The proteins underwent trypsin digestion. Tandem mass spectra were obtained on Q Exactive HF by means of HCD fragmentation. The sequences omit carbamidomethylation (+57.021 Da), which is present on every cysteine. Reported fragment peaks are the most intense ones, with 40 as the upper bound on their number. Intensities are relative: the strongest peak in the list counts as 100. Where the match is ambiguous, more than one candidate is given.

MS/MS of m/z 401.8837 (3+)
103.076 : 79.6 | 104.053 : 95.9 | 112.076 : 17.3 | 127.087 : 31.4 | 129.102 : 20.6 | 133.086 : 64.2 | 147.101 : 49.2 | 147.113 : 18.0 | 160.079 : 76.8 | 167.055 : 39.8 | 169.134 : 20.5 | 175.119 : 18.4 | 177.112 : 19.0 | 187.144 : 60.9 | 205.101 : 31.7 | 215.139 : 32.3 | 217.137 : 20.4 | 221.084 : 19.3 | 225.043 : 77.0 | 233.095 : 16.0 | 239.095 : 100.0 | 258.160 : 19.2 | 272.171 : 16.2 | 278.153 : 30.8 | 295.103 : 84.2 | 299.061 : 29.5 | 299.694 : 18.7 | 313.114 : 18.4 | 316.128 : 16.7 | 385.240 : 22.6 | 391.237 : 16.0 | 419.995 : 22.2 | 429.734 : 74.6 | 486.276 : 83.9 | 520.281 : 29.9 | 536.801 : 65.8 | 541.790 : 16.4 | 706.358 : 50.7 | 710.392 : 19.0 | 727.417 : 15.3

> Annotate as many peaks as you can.
175.119 → y1
272.171 → y2
299.694 → y5(2+)
727.417 → y6
429.734 → y7(2+)
486.276 → y8(2+)
536.801 → y9(2+)
233.095 → b2
710.392 → y6-NH3
205.101 → a2
104.053 → imm. M

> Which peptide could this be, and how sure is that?
* MTIMEAVRPR, 0.99